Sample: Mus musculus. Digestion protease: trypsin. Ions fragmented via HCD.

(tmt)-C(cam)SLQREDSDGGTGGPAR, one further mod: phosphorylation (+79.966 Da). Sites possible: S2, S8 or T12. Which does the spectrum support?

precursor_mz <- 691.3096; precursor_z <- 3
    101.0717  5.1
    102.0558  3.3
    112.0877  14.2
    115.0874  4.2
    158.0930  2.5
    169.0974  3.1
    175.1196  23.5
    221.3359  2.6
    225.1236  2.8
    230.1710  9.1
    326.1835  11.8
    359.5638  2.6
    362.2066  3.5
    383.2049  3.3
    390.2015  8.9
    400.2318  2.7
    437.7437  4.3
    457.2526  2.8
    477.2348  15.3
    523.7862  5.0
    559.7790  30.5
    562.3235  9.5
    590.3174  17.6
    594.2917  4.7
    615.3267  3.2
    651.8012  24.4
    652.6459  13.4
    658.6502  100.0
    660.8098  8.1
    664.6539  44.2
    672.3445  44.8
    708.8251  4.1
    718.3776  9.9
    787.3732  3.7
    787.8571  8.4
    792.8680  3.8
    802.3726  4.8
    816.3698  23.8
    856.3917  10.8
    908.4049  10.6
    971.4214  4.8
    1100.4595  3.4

The signal assigned to y7 at 615.3267, y8 at 672.3445 and y9 at 787.3732 is compatible with S8 and not with T12. ion(s): b2 at 477.2348, b7++ at 559.7790 and b3 at 590.3174 | fits: S8 | does not fit: S2. (tmt)-C(cam)SLQREDS(ph)DGGTGGPAR, modified at S8.

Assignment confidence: 0.99
Annotated peaks:
658.6502,parent-H3PO4+++
672.3445,y8
559.7790,b7++
651.8012,b9-H3PO4++
816.3698,b14-H3PO4++
175.1196,y1
590.3174,b3
477.2348,b2
112.0877,R-NH3 immonium
326.1835,y3-NH3
856.3917,y10-H3PO4
718.3776,b4
562.3235,a3
230.1710,cleaved tag
390.2015,b1
787.8571,b13-H3PO4++
101.0717,Q immonium
971.4214,y11-H3PO4
594.2917,b8-H3PO4++
437.7437,b5++
708.8251,b11-H3PO4++
792.8680,y16-H3PO4++
787.3732,y9
362.2066,a1
1100.4595,y12-H3PO4
102.0558,E immonium
383.2049,y4-NH3
615.3267,y7
169.0974,internal PA
457.2526,y5
400.2318,y4
158.0930,y1-NH3